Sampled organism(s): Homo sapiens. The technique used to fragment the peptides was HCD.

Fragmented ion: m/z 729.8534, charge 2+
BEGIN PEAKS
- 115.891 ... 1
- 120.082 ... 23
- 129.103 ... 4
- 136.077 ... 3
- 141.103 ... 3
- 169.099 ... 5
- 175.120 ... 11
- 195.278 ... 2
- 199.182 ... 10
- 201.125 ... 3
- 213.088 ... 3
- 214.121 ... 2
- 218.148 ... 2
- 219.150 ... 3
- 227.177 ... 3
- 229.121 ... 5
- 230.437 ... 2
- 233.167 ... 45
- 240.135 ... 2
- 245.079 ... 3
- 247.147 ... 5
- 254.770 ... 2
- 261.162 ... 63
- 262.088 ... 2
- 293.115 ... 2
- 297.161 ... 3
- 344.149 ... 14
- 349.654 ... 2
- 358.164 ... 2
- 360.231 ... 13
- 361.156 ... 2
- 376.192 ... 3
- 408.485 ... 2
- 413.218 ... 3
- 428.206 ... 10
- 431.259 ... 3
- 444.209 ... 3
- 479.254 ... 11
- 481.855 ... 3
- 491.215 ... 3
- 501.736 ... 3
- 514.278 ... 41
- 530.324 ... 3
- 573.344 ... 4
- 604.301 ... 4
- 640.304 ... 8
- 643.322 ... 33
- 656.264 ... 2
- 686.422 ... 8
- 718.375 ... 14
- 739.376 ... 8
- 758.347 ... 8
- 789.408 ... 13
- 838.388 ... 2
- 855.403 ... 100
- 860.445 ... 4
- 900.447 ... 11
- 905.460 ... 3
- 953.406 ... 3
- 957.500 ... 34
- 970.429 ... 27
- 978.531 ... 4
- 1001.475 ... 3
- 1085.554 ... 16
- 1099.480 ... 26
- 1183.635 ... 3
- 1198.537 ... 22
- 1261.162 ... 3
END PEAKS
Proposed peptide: LFVEDPDEPQNR
How sure: 99%
Mods: none | Chemical formula: C63H95N17O23 | Calculated mass: 1457.6787 Da | Intensity explained: 67% | Cleavages seen: 8 of 11 | Protein: Cadherin-5 (CDH5, P33151) | Protein positions: 280-291 | Protein's organism: Homo sapiens | Order not shown by the fragments: L1-F2, P9-N11
Fragment ions:
imm. F: 120.082
y1: 175.120
internal VE-CO: 201.125
internal DP: 213.088
internal FV-CO: 219.150
internal VE: 229.121
a2: 233.167
internal ED: 245.079
internal FV: 247.147
b2: 261.162
internal VED: 344.149
b3: 360.231
internal FVE: 376.192
y7++: 428.206
internal FVED: 491.215
y4: 514.278
b5: 604.301
y5: 643.322
y6: 758.347
y7: 855.403
y8-NH3: 953.406
y8: 970.429
y9: 1099.480
y10: 1198.537